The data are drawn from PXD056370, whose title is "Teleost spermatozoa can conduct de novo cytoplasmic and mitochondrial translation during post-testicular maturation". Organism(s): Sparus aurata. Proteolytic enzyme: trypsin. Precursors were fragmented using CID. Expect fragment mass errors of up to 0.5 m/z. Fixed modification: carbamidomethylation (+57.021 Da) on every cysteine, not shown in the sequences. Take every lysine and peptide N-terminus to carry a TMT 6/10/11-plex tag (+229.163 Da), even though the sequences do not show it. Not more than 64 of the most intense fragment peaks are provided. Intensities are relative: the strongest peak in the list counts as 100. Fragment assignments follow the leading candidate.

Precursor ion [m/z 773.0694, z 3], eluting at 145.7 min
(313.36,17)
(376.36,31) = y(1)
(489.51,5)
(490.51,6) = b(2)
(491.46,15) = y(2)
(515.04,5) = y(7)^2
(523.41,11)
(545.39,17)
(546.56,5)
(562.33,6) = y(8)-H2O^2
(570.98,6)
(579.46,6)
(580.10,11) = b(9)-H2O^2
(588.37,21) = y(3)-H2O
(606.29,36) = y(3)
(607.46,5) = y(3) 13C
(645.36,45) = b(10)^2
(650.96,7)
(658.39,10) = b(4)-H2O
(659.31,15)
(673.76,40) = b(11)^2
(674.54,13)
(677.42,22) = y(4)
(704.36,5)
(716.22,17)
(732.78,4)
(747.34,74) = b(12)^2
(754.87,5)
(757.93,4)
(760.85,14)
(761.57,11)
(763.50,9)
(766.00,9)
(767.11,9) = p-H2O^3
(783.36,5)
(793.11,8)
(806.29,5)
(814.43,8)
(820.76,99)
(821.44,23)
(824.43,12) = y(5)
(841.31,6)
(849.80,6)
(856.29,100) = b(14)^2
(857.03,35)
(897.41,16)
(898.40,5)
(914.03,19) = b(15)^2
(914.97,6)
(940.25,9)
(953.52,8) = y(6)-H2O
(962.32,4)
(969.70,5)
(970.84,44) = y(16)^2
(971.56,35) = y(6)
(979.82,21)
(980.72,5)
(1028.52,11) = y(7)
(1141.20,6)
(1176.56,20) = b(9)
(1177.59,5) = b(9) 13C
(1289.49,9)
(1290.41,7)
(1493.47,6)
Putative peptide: FIADQDASVIGFFADDK (very high)
Formula: C101[13C]8H163N21[15N]2O32
Explained intensity: 55%
Backbone bonds with an ion: 10 of 16
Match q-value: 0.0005
Taxon: Sparus aurata